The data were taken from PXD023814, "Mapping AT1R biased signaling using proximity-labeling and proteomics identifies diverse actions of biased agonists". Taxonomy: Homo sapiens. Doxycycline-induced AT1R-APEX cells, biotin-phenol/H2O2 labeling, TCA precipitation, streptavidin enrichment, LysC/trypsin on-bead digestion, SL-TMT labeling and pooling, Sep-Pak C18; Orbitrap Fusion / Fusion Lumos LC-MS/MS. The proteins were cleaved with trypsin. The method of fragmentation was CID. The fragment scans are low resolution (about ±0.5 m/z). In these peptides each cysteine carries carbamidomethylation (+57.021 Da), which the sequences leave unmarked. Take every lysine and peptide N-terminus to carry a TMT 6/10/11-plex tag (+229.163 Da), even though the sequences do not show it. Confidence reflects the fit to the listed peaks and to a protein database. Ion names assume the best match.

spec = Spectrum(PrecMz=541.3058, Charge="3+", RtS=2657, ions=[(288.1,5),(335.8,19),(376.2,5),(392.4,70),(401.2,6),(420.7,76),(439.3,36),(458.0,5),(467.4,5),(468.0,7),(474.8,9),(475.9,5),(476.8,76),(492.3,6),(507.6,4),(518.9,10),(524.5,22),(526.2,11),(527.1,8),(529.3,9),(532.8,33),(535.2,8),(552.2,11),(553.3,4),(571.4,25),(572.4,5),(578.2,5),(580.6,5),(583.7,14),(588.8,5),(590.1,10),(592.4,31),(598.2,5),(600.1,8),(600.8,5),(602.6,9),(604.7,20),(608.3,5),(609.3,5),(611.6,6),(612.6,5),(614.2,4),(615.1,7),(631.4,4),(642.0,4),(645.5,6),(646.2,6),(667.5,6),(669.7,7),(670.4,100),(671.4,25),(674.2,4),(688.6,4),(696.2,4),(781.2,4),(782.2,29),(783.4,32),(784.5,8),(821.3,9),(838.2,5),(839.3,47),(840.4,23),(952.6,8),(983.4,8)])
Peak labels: 439.3: y3 +TYR; 552.2: y4 +I; 782.2: y6 +N[Deamidated]D; 839.3: y7 +G; 952.6: y8 +I; 476.8: y8++; 526.2: y9++ +V; 571.4: b3 +DII; 670.4: b4 +V; 335.8: b4++; 783.4: b5 +I; 592.4: b9++; 821.3: y7-H2O; 572.4: b3 13C; 671.4: b4 13C; 784.5: b5 13C
Peptide candidates:
1. DIIVIGN[Deamidated]DITYR: 95%
Molecular formula: C70[13C]4H121N16[15N]O23 | Monoisotopic mass: 1620.8926 Da | Intensity explained: 49% | Bond coverage: 6 of 11 | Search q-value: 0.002 | Protein's organism: Homo sapiens | Measured neutral mass: 1620.896 Da | Order not shown by the fragments: D1-I3, N7-D8, T10-R12